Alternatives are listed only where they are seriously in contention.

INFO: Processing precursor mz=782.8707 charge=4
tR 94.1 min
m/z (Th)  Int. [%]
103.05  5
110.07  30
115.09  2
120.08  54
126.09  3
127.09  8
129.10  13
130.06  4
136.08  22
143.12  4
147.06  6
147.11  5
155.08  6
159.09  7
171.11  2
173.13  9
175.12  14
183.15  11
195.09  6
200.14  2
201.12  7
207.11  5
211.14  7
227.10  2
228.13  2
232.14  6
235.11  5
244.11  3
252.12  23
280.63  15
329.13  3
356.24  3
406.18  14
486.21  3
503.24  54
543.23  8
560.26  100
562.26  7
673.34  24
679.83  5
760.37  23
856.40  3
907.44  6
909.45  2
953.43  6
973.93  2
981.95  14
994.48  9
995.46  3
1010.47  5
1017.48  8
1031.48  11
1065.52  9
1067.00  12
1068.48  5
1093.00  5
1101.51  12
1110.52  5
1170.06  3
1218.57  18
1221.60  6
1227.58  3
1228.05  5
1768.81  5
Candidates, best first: {"RGGICNGDGGTPLVCEGLAHGVASFSLGPC[Propionamide]GR": "weak, 40%", "another sequence or form": "weak, 60%"}
Precursor neutral mass: 3127.454 Da
Ions assigned:
* 110.07 = Imm-H
* 120.08 = Imm-F
* 127.09 = int. GP-CO
* 143.12 = int. GI-CO
* 155.08 = int. GP
* 171.11 = int. GI
* 173.13 = int. SL-CO
* 175.12 = y1
* 183.15 = int. PL-CO
* 195.09 = int. HG
* 201.12 = int. SL
* 207.11 = int. SF-CO
* 211.14 = int. PL
* 228.13 = int. GGI
* 232.14 = y2
* 235.11 = int. SF
* 252.12 = y4^2+
* 280.63 = y5^2+
* 329.13 = int. GPC[Propionamide]
* 406.18 = y3
* 486.21 = y4-NH3
* 503.24 = y4
* 543.23 = b12^2+
* 560.26 = y5
* 673.34 = y6
* 679.83 = y13^2+
* 760.37 = y7
* 856.40 = y17-NH3^2+
* 907.44 = y8
* 973.93 = b21-H2O^2+
* 994.48 = y9
* 1065.52 = y10
* 1170.06 = y24-NH3^2+
* 1221.60 = y12
* 1227.58 = y25-NH3^2+

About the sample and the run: The study's record names Mycobacterium tuberculosis and Homo sapiens. The sample: extract: FASP tryptic digest. The proteins underwent trypsin digestion. For these measurements the instrument was Q Exactive and fragmentation was done by HCD.